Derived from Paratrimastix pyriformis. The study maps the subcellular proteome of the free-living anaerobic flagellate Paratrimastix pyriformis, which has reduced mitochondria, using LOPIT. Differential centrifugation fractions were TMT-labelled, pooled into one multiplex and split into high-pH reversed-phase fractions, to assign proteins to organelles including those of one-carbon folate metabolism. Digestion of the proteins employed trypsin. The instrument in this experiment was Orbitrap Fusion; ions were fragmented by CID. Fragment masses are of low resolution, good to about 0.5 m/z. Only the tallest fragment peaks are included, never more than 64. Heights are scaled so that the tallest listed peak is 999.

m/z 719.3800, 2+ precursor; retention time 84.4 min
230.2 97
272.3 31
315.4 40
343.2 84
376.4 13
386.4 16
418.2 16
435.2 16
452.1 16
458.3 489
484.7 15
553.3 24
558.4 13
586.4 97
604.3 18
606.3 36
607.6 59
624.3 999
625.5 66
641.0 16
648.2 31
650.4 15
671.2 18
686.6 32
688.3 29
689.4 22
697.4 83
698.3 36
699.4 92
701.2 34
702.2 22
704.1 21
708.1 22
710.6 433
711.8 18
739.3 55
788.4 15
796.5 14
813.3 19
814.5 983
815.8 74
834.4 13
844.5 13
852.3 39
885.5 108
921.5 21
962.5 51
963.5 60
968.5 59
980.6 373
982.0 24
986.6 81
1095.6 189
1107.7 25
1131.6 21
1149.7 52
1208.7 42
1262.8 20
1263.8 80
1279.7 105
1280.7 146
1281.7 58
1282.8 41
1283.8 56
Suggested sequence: [TMT6plex]-IDQLDATYNR (99%)
Mods: a TMT 6/10/11-plex tag on the N-terminus
Elemental formula: C59[13C]4H101N16[15N]O21
Monoisotopic mass: 1436.7462 Da
Share of listed intensity explained: 77%
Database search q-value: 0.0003
Source protein: t-SNARE coiled-coil homology domain-containing protein (PAPYR_6142, A0ABQ8UIF0)
Organism: Paratrimastix pyriformis
Observed mass: 1436.745 Da
Stretches of unproven order: none
Annotation: 553.3 -> y4, 624.3 -> y5, 739.3 -> y6, 852.3 -> y7, 980.6 -> y8, 1095.6 -> y9, 343.2 -> b1, 458.3 -> b2, 586.4 -> b3, 699.4 -> b4, 814.5 -> b5, 885.5 -> b6, 986.6 -> b7, 1149.7 -> b8, 1263.8 -> b9, 606.3 -> y5-18, 962.5 -> y8-18, 963.5 -> y8-17, 796.5 -> b5-18, 968.5 -> b7-18, 1131.6 -> b8-18, 315.4 -> a1, 558.4 -> a3, 710.6 -> prec-18^2+, 625.5 -> y5 isotope